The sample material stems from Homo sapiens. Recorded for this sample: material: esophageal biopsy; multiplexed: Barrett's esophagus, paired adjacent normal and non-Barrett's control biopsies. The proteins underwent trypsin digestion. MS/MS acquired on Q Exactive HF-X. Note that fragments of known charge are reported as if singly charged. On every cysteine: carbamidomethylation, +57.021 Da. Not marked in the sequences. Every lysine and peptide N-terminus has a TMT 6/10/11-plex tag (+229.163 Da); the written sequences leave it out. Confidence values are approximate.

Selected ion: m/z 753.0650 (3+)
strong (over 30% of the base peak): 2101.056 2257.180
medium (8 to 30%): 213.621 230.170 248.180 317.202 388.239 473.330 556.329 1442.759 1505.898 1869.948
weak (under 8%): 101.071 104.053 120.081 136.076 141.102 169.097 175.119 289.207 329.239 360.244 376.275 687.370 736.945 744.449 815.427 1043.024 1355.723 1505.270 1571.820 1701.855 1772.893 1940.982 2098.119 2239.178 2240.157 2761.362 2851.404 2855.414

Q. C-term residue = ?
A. K, that is, lysine.

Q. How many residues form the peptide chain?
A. Peptide length = 17 residues.

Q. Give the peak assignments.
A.
y1	376.275
y2	473.330
y10	1355.723
y11	1442.759
y13	1701.855
y14	1772.893
y15	1869.948
y16	1940.982
b1	317.202
b2	388.239
b4	556.329
b5	687.370
b6	815.427
a1	289.207
a2	360.244
precursor	2257.180
imm Q	101.071
imm M	104.053
imm F	120.081
imm Y	136.076
intact tag	230.170

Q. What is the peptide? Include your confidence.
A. SAPAMQSSGSFNYARPK - 99%

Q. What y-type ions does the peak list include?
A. y1, y2, y10, y11, y13, y14, y15 and y16.

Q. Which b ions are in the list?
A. b1, b2, b4, b5 and b6.